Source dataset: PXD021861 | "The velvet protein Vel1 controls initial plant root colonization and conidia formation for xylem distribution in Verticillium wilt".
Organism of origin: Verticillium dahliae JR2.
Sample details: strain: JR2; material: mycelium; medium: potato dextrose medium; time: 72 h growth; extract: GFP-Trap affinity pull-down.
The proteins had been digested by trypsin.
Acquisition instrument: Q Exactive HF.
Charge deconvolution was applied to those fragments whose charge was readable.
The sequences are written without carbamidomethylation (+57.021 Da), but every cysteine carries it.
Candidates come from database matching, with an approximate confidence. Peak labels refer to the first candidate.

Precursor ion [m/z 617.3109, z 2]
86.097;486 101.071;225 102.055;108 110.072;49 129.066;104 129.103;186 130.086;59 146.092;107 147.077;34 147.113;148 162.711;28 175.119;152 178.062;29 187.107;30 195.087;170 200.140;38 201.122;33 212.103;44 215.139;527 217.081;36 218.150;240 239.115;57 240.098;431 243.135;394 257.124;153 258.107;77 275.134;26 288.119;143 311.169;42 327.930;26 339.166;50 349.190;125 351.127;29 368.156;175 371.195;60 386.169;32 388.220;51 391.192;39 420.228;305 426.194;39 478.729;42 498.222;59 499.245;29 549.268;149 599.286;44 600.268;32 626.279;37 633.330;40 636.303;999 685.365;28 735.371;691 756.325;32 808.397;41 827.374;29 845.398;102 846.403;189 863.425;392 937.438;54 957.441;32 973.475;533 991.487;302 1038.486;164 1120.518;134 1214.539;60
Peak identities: 636.30 [y6] | 735.37 [y7] | 973.48 [y9-H2O] | 215.14 [a2] | 86.10 [imm(L/I)] | 240.10 [internal-EQ-H2O] | 243.14 [b2] | 863.43 [y8] | 420.23 [y4] | 991.49 [y9] | 218.15 [y2] | 101.07 [imm(Q)] | 846.40 [y8-NH3] | 129.10 [y1-H2O] | 368.16 [internal-EQQ-H2O] | 257.12 [internal-QQ] | 549.27 [y5] | 147.11 [y1] | 288.12 [internal-SEA] | 1120.52 [y10] | 349.19 [y3] | 102.06 [imm(E)] | 258.11 [internal-EQ] | 371.20 [b3] | 130.09 [y1-NH3] | 200.14 [y2-H2O] | 217.08 [internal-SE] | 201.12 [y2-NH3] | 386.17 [internal-EQQ] | 187.11 [internal-VS] | 499.25 [b4] | 275.13 [y5++]
Top candidate: IEQQVSEAMAK, 99%
Modifications: none | Calculated mass: 1232.6071 Da | Precursor mass error: +0.1 ppm | Intensity explained: 80% | Observed mass: 1232.607 Da